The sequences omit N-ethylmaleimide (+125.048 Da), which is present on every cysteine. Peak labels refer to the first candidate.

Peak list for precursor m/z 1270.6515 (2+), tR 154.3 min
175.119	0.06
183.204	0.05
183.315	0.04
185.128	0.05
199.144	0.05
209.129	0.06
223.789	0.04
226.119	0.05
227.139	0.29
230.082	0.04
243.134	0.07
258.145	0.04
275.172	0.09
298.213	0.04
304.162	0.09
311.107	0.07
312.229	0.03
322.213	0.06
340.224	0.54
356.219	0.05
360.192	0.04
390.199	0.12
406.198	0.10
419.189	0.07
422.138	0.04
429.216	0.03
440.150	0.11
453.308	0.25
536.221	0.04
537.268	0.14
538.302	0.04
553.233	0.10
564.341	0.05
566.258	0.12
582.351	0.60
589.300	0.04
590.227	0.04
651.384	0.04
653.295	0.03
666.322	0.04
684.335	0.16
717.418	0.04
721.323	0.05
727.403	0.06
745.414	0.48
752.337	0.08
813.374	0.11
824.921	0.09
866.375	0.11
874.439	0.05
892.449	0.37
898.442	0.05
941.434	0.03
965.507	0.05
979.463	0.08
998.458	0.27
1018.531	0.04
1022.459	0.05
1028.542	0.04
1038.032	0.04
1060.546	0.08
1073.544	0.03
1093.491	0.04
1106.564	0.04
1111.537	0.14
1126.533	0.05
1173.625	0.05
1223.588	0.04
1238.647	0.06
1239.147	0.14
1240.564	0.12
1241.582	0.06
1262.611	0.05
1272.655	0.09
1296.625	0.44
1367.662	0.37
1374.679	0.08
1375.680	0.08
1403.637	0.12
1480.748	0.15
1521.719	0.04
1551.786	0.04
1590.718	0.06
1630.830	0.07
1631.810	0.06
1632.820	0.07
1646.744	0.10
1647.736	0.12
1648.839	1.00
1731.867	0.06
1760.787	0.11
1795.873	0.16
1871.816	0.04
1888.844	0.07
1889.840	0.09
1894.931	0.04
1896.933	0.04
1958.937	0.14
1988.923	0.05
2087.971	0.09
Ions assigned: 275.172 is y2 +QK, 390.199 is y3 +D, 537.268 is y4 +F, 684.335 is y5 +F, 813.374 is y6 +E, 941.434 is y7 +Q, 998.458 is y8 +G, 1111.537 is y9 +L, 1296.625 is y11 +GQ, 1367.662 is y12 +A, 1480.748 is y13 +L, 1551.786 is y14 +A, 1648.839 is y15 +P, 824.921 is y15²⁺, 1795.873 is y16 +M[+15.9949], 898.442 is y16²⁺, 1958.937 is y17 +Y, 2087.971 is y18 +E, 227.139 is b2 +[+42.0106]-LA, 340.224 is b3 +I, 453.308 is b4 +I, 582.351 is b5 +E, 745.414 is b6 +Y, 892.449 is b7 +M[+15.9949], 1060.546 is b9 +PA, 1173.625 is b10 +L, 258.145 is y2-NH3, 666.322 is y5-H2O, 1630.830 is y15-H2O, 1631.810 is y15-NH3, 1731.867 is y16-CH4SO, 1894.931 is y17-CH4SO, 209.129 is b2-H2O, 322.213 is b3-H2O, 564.341 is b5-H2O, 727.403 is b6-H2O, 874.439 is b7-H2O, 199.144 is a2, 312.229 is a3, 717.418 is a6, 1238.647 is prec-CH4SO²⁺, 185.128 is int AI, 243.134 is int IE, 298.213 is int AII, 311.107 is int YM[+15.9949], 356.219 is int IIE, 406.198 is int IEY, 422.138 is int EYM[+15.9949]-H2O, 429.216 is int M[+15.9949]PAL, 440.150 is int EYM[+15.9949], 538.302 is int PALAGQ, 553.233 is int IEYM[+15.9949], 1239.147 is prec-CH4SO²⁺ iso1, 1632.820 is y15-NH3 iso1
Putative peptide: [+42.0106]-LAIIEYM[+15.9949]PALAGQLGQEFFDQK, 0.90
Modifications: acetylation on the N-terminus and oxidation on M7
Molecular formula: C117H178N26O35S
Monoisotopic mass: 2539.2669 Da
Error: +8.5 ppm
Bonds covered: 18 of 21
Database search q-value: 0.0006
Protein: Serine/threonine-protein phosphatase PP2A 65 kDa regulatory subunit (Pp2A-29B, P36179)
Position in protein: 423-444
Protein's organism: Drosophila melanogaster
Neutral mass: 2539.288 Da
Order not shown by the fragments: L1-A2, G12-Q13, Q21-K22

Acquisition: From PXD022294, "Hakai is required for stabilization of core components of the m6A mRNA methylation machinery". Sample origin: Drosophila melanogaster. Peptides were produced with trypsin as the protease. Instrument: Q Exactive Plus, HCD.